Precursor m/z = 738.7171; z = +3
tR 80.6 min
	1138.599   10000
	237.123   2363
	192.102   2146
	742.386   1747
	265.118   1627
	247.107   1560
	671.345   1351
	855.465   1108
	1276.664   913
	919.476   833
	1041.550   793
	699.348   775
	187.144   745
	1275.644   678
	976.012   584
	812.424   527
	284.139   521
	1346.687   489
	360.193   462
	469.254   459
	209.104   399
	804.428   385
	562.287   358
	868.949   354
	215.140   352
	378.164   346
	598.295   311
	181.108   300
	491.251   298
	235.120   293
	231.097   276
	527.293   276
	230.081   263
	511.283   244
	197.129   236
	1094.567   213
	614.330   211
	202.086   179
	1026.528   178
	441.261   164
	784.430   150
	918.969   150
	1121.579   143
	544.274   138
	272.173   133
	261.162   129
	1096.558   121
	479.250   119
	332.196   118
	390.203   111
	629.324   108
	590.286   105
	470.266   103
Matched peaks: internal AH-CO (181.108); internal TI-CO (187.144); internal TI-H2O (197.129); internal AH (209.104); internal TI (215.140); internal TE (231.097); internal HP (235.120); a2 (237.123); b2-H2O (247.107); b2 (265.118); y2 (272.173); internal PW (284.139); internal FLA (332.196); b3-H2O (360.193); internal TEF (378.164); internal EFL (390.203); internal FLAH (469.254); y4 (470.266); b4 (479.250); internal ITEF (491.251); y5 (527.293); b5-H2O (590.286); y6 (614.330); y12-H2O(2+) (629.324); y7 (671.345); y8 (742.386); y9 (855.465); y17(2+) (918.969); y10 (1041.550); y11-NH3 (1121.579); y11 (1138.599); y12 (1275.644); y13 (1346.687)
First choice: YTITEFLAHPWIAGSGPTPR [firm]
Mods: none
Calculated monoisotopic mass: 2213.1269 Da
Error: +1.1 ppm
Intensity explained: 76%

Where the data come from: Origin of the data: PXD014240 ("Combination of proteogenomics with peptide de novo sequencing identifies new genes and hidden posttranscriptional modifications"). Sample species: Sordaria macrospora. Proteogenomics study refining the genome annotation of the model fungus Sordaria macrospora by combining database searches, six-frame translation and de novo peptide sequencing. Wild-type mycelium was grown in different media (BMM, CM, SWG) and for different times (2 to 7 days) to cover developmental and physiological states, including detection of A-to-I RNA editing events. The peptides result from digestion with trypsin.